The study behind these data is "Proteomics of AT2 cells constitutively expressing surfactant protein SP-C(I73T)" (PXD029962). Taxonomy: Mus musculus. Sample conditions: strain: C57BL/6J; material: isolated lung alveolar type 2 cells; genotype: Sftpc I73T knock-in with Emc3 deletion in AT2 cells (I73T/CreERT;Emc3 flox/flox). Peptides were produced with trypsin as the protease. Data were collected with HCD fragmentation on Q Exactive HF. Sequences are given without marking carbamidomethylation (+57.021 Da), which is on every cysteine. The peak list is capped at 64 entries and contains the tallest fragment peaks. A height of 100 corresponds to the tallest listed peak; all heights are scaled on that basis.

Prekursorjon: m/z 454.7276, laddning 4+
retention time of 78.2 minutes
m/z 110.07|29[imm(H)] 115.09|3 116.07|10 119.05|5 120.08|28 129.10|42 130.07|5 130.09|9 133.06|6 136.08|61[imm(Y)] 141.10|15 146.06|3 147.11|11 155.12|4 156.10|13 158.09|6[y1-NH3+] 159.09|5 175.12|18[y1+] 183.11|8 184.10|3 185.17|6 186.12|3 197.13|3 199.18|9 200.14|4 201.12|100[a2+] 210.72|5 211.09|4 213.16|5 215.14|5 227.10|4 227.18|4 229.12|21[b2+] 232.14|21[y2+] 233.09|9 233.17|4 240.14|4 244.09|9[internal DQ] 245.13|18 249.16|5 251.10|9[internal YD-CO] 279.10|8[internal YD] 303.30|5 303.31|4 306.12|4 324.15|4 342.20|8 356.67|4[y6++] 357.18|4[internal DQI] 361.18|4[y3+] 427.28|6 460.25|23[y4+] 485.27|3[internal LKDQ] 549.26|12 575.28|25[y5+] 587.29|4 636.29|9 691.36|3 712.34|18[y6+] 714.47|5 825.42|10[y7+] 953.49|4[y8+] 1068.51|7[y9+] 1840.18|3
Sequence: DIYDLKDQIHDVEGR (99%)
PTMs: none
Formula: C78H122N22O28
Theoretical neutral mass: 1814.8799 Da
Mass error: +0.8 ppm
Matched intensity: 54%
Backbone bonds with an ion: 10 of 14
From protein: Leucine-rich repeat flightless-interacting protein 2 (Lrrfip2, A0A668KLE1)
Precursor neutral mass: 1814.881 Da
Residues whose order the peaks leave open: D1-I2, Y3-K6